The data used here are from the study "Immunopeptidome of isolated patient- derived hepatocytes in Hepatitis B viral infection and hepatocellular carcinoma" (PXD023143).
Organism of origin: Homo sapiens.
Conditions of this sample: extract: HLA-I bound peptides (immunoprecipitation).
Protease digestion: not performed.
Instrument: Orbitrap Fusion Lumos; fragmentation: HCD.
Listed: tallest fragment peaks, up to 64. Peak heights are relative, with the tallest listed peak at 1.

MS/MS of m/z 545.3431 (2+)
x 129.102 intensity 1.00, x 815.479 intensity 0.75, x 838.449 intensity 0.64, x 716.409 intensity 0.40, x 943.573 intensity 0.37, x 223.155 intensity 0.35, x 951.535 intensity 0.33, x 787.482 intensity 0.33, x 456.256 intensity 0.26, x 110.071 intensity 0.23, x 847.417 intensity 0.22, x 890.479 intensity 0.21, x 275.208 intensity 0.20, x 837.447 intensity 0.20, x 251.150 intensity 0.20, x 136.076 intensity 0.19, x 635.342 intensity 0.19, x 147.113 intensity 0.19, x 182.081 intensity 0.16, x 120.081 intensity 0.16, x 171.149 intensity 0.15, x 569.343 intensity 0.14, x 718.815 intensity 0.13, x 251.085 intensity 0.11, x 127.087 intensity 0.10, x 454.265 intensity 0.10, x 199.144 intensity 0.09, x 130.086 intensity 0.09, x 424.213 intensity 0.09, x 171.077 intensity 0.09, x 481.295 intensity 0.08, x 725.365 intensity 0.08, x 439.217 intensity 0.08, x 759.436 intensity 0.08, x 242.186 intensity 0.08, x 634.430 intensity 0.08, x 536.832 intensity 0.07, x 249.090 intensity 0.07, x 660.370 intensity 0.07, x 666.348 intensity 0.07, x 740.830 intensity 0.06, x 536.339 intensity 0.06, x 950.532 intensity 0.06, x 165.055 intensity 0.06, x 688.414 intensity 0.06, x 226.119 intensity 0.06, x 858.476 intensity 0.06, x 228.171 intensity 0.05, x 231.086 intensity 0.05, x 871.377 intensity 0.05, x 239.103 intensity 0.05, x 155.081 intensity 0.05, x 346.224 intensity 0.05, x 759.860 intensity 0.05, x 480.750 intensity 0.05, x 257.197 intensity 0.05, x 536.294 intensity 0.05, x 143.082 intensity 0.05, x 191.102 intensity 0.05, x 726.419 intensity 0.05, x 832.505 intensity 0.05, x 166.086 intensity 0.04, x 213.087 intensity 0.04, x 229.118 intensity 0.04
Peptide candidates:
* RIADIFVKK 0.99
Formula: C51H88N14O12
Theoretical neutral mass: 1088.6706 Da
Explained intensity: 44%
Cleavages seen: 5 of 8
Species: Homo sapiens
Observed mass: 1088.672 Da
Order not fixed by the main ion series: R1-D4
Peak labels: 120.081 is imm F, 129.102 is y1-H2O, 130.086 is y1-NH3, 147.113 is y1, 257.197 is y2-H2O, 275.208 is y2, 456.256 is b4, 536.339 is parent-H2O++, 536.832 is parent-NH3++, 569.343 is b5, 634.430 is y5, 688.414 is a6, 716.409 is b6, 787.482 is a7, 815.479 is b7, 943.573 is b8
Likely co-fragmented peptide: KLPDPVKEY (2+), giving 182.081 is y1, 242.186 is b2, 439.217 is y3, 454.265 is b4, 635.342 is y5, 847.417 is y7